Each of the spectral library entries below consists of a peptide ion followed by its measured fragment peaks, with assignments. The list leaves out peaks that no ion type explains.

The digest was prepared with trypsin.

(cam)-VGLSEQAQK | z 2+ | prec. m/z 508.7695
(214.115,55) [b2]
(258.140,62) [y2-NH3]
(275.166,49) [y2]
(327.207,20) [b3]
(421.713,25) [y8-H2O²⁺]
(603.313,43) [y5]
(690.338,80) [y6]
(803.419,79) [y7]
(860.436,100) [y8]
(870.435,58) [b8]
Confidence in the match: 0.85

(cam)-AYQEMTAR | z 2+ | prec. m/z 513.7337
(264.131,100) [a2]
(292.126,24) [b2]
(347.198,23) [y3]
(420.187,9) [b3]
(421.168,11) [int YQE]
(449.715,6) [y7²⁺]
(478.244,15) [y4]
(549.231,18) [b4]
(607.291,52) [y5]
(717.340,7) [y6-H2O]
(718.308,31) [y6-NH3]
(735.346,12) [y6]
(881.381,8) [y7-NH3]
(898.404,24) [y7]
Confidence in the match: 0.90

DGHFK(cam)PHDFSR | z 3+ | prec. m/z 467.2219
(110.071,100) [imm(H)]
(120.081,16) [imm(F)]
(175.118,12) [y1]
(292.103,10) [b3-H2O]
(310.114,25) [b3]
(331.156,10) [y5²⁺]
(379.682,16) [y6²⁺]
(409.218,30) [y3]
(409.872,51) [y9³⁺]
(428.880,17) [y10³⁺]
(472.237,6) [y7²⁺]
(524.245,43) [y4]
(545.777,18) [y8²⁺]
(758.358,78) [y6]
Confidence in the match: 0.90